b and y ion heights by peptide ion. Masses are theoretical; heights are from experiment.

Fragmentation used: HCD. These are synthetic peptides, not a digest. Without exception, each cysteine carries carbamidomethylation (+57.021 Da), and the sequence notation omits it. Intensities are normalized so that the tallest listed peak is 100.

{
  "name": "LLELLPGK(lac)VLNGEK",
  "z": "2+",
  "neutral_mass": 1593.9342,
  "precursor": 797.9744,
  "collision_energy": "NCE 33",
  "peak_mz": [147.113, 227.175, 333.177, 356.218, 447.220, 469.302, 507.285, 560.304, 659.372, 741.432, 916.510, 1013.563, 1126.647],
  "relInt": [12, 62, 3, 100, 12, 32, 8, 18, 8, 43, 9, 96, 10],
  "annotation": ["y1", "b2", "y3", "b3", "y4", "b4", "y9++", "y5", "y6", "y13++", "y8", "y9", "y10"]
}

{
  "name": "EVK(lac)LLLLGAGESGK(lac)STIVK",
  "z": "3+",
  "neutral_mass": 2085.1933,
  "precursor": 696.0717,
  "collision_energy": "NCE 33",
  "peak_mz": [147.113, 229.118, 246.181, 359.265, 384.747, 402.745, 429.234, 441.289, 446.261, 460.313, 469.800, 542.318, 547.345, 655.403, 747.461, 768.487, 804.483, 881.571, 891.515, 938.592, 1020.557, 1077.579, 1148.616, 1205.637],
  "relInt": [58, 10, 26, 11, 4, 4, 28, 5, 7, 13, 10, 27, 45, 56, 14, 67, 57, 6, 100, 14, 25, 62, 13, 33],
  "annotation": ["y1", "b2", "y2", "y3", "b6++", "y7++", "b3", "b7++", "y8++", "y4", "b8++", "b4", "y5", "b5", "y6", "b6", "y7", "b7", "y8", "b8", "y9", "y10", "y11", "y12"]
}

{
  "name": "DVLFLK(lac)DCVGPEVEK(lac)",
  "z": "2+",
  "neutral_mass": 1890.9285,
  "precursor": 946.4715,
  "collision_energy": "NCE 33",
  "peak_mz": [215.103, 328.187, 475.255, 588.339, 673.340, 730.362, 788.455, 829.430, 1219.603],
  "relInt": [100, 95, 29, 8, 38, 72, 6, 11, 5],
  "annotation": ["b2", "b3", "b4", "b5", "y5", "y6", "b6", "y7", "b10"]
}

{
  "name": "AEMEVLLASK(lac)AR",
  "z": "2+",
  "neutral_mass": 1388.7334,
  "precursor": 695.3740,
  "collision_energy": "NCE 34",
  "peak_mz": [175.119, 201.087, 246.156, 332.127, 446.272, 461.170, 533.304, 560.238, 604.341, 673.323, 717.425, 830.509, 929.578, 1058.620, 1189.661],
  "relInt": [20, 38, 10, 17, 14, 20, 42, 10, 81, 8, 86, 100, 49, 28, 17],
  "annotation": ["y1", "b2", "y2", "b3", "y3", "b4", "y4", "b5", "y5", "b6", "y6", "y7", "y8", "y9", "y10"]
}

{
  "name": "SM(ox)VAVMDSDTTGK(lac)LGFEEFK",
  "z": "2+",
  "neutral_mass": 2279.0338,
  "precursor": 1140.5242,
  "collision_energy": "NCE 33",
  "peak_mz": [147.113, 235.075, 294.181, 334.143, 405.180, 504.249, 756.356, 869.440, 1227.626, 1443.700],
  "relInt": [39, 100, 26, 93, 61, 19, 45, 26, 16, 24],
  "annotation": ["y1", "b2", "y2", "b3", "b4", "b5", "y6", "y7", "y10", "y12"]
}

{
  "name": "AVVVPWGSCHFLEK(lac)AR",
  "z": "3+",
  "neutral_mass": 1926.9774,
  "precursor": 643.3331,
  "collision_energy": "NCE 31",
  "peak_mz": [171.113, 175.119, 246.156, 270.181, 288.161, 418.237, 446.272, 466.302, 486.767, 575.315, 638.809, 688.399, 780.375, 829.909, 835.467, 956.466, 972.526, 1240.593, 1276.610, 1353.677],
  "relInt": [100, 19, 7, 99, 1, 1, 11, 1, 3, 13, 5, 15, 1, 1, 18, 1, 12, 1, 5, 1],
  "annotation": ["b2", "y1", "y2", "b3", "y4++", "y6++", "y3", "b5", "y7++", "y4", "y10++", "y5", "y12++", "y13++", "y6", "b9", "y7", "b11", "y10", "b12"]
}

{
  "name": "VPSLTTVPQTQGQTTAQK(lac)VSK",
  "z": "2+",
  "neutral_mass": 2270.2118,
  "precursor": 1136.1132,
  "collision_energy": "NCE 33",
  "peak_mz": [147.113, 197.128, 234.145, 284.160, 397.245, 498.292, 533.329, 599.340, 661.388, 698.408, 732.425, 787.413, 833.473, 934.520, 1119.600, 1247.659, 1348.707, 1476.765, 1573.818],
  "relInt": [2, 4, 7, 13, 8, 5, 6, 13, 3, 10, 9, 8, 6, 7, 12, 4, 10, 4, 100],
  "annotation": ["y1", "b2", "y2", "b3", "b4", "b5", "y4", "b6", "y5", "b7", "y6", "y14++", "y7", "y8", "y10", "y11", "y12", "y13", "y14"]
}

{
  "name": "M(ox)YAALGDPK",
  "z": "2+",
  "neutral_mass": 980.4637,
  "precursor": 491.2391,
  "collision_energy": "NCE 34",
  "peak_mz": [147.113, 244.166, 311.106, 359.193, 382.143, 416.214, 453.180, 529.298, 600.335, 671.372, 834.436],
  "relInt": [19, 100, 12, 2, 16, 4, 5, 5, 9, 12, 2],
  "annotation": ["y1", "y2", "b2", "y3", "b3", "y4", "b4", "y5", "y6", "y7", "y8"]
}

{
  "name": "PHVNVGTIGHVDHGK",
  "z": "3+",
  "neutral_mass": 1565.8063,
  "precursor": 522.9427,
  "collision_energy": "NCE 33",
  "peak_mz": [147.113, 204.134, 235.119, 274.153, 302.664, 334.187, 341.193, 346.677, 353.188, 375.188, 431.730, 448.230, 456.220, 482.254, 506.770, 510.765, 547.299, 555.289, 560.299, 604.320, 613.817, 617.320, 666.855, 682.347, 692.347, 705.368, 710.858, 735.384, 749.369, 862.453, 875.473, 963.501, 1012.532, 1020.522, 1119.591, 1226.628, 1233.633, 1332.702],
  "relInt": [7, 21, 100, 1, 3, 12, 39, 21, 2, 17, 8, 12, 17, 3, 5, 11, 11, 23, 10, 11, 11, 16, 22, 1, 16, 20, 2, 11, 50, 15, 8, 6, 1, 29, 7, 2, 6, 2],
  "annotation": ["y1", "y2", "b2", "b5++", "b6++", "b3", "y3", "y6++", "b7++", "y7++", "y8++", "b4", "y4", "y9++", "b10++", "y10++", "b5", "y5", "y11++", "b6", "b12++", "y12++", "y13++", "b13++", "y6", "b7", "b14++", "y14++", "y7", "y8", "b9", "y9", "b10", "y10", "y11", "b12", "y12", "y13"]
}

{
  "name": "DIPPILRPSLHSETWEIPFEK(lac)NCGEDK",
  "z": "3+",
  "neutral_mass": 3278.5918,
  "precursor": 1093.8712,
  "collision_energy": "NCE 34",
  "peak_mz": [147.113, 229.118, 262.140, 326.171, 448.204, 728.401, 778.925, 805.493, 936.486, 1102.662, 1239.721, 1871.965],
  "relInt": [54, 76, 64, 29, 37, 65, 100, 27, 70, 39, 60, 31],
  "annotation": ["y1", "b2", "y2", "b3", "y4", "b13++", "b14++", "b7", "b16++", "b10", "b11", "b16"]
}

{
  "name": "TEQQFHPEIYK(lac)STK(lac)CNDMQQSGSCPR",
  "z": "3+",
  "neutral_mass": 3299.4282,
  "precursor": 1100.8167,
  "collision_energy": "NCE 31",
  "peak_mz": [175.119, 231.098, 272.172, 359.156, 386.175, 432.202, 487.215, 519.234, 576.256, 737.354, 771.342, 820.335, 997.437, 1050.446, 1110.521, 1273.585, 1473.701, 1861.897],
  "relInt": [19, 7, 100, 3, 2, 16, 1, 1, 7, 6, 2, 2, 1, 2, 9, 9, 21, 4],
  "annotation": ["y1", "b2", "y2", "b3", "b6++", "y3", "b4", "y4", "y5", "b11++", "b6", "y13++", "b8", "y9", "b9", "b10", "b11", "b14"]
}

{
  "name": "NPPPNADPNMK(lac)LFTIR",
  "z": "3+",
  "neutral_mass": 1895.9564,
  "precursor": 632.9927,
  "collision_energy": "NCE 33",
  "peak_mz": [175.119, 212.103, 288.203, 309.156, 389.251, 406.208, 520.251, 536.319, 591.289, 649.403, 706.315, 803.368, 843.438, 849.519, 917.411, 980.560, 1048.452, 1094.603, 1191.655],
  "relInt": [47, 31, 11, 12, 26, 4, 4, 78, 10, 100, 35, 10, 4, 54, 16, 25, 17, 12, 7],
  "annotation": ["y1", "b2", "y2", "b3", "y3", "b4", "b5", "y4", "b6", "y5", "b7", "b8", "y14++", "y6", "b9", "y7", "b10", "y8", "y9"]
}

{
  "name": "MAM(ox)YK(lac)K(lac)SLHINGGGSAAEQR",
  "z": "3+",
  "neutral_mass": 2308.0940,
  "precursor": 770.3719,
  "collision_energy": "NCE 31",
  "peak_mz": [175.119, 203.085, 303.178, 350.120, 388.188, 457.212, 503.257, 513.184, 530.263, 557.270, 574.294, 598.792, 625.799, 661.326, 698.850, 713.300, 718.348, 767.873, 775.369, 798.908, 832.391, 868.411, 898.966, 913.416, 946.434, 980.498, 1054.016, 1059.518, 1196.577, 1309.661, 1396.693, 1806.851],
  "relInt": [100, 10, 31, 36, 2, 10, 11, 1, 12, 17, 3, 16, 1, 9, 18, 6, 21, 1, 9, 25, 3, 1, 24, 3, 42, 12, 3, 24, 6, 1, 2, 1],
  "annotation": ["y1", "b2", "y2", "b3", "y8++", "b6++", "y4", "b4", "y11++", "b8++", "y5", "y12++", "b9++", "y6", "y14++", "b5", "y7", "b12++", "y8", "y15++", "y9", "b15++", "y16++", "b6", "y10", "y17++", "y18++", "y11", "y12", "y13", "y14", "b16"]
}